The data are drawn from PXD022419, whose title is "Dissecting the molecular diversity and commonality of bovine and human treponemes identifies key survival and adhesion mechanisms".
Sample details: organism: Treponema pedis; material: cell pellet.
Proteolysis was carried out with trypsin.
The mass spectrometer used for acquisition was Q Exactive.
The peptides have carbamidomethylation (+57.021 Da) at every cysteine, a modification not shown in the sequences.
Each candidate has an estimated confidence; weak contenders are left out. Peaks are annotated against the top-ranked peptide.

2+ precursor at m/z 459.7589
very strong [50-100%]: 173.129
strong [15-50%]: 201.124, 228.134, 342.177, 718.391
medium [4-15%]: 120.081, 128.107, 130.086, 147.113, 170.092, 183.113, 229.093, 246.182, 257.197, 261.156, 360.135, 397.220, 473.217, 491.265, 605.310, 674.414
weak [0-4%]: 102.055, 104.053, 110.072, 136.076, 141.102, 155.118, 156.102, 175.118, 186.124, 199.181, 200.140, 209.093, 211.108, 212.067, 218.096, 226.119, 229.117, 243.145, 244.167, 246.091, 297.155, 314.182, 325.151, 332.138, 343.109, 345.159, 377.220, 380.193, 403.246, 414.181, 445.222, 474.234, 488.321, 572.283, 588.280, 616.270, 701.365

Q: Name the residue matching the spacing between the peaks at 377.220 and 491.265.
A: Between the peaks lies a gap of 114.045, matching asparagine (N), for which the residue mass is 114.043.

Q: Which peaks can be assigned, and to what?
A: 147.11 is y_1 +K | 246.18 is y_2 +V | 377.22 is y_3 +M | 491.27 is y_4 +N | 605.31 is y_5 +N | 718.39 is y_6 +L | 201.12 is b_2 +SL | 130.09 is y_1-NH3 | 474.23 is y_4-NH3 | 588.28 is y_5-NH3 | 701.37 is y_6-NH3 | 183.11 is b_2-H2O | 173.13 is a_2 | 200.14 is int. LN-CO | 218.10 is int. NM-CO | 228.13 is int. LN | 229.09 is int. NN | 246.09 is int. NM | 342.18 is int. LNN | 345.16 is int. NMV | 360.14 is int. NNM | 473.22 is int. LNNM | 104.05 is Imm-M

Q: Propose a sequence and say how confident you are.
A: SLLNNMVK
Certainty: very strong, 99%

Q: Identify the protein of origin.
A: Large ribosomal subunit protein uL6 (rplF, S5ZR12, Treponema pedis), residues 71 to 78 (other genes whose proteins hold it: 1).

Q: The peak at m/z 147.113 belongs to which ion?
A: m/z 147.113, ion y_1, the last residue (K), charge 1+.

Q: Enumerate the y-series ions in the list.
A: y1, y2, y3, y4, y5 and y6.